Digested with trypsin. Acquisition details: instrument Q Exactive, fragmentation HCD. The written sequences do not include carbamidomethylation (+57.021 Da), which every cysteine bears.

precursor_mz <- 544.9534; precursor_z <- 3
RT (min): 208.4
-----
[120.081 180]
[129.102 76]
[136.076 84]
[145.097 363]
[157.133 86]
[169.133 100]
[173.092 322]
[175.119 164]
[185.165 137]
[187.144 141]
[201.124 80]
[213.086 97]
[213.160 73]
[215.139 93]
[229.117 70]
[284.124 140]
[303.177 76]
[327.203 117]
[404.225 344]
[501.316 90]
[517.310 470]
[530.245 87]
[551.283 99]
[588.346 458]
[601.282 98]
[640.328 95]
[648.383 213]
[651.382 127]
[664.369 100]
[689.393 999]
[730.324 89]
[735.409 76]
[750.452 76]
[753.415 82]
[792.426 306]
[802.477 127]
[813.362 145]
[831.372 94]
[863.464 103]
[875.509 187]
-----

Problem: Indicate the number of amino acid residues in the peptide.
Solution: The peptide is 15 residues long.

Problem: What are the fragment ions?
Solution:
m/z 175.119: y1
m/z 303.177: y2
m/z 404.225: y3
m/z 517.310: y4
m/z 588.346: y5
m/z 689.393: y6
m/z 802.477: y7
m/z 173.092: b2
m/z 530.245: b5
m/z 601.282: b6
m/z 730.324: b7
m/z 831.372: b8
m/z 284.124: b3-H2O
m/z 813.362: b8-H2O
m/z 145.097: a2
m/z 187.144: TI-CO internal
m/z 201.124: DL-CO internal
m/z 215.139: TI internal
m/z 229.117: DL internal

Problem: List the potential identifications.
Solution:
1. TAEDLAETITALTQR [secure, 99%]

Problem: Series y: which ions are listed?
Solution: y1, y2, y3, y4, y5, y6 and y7.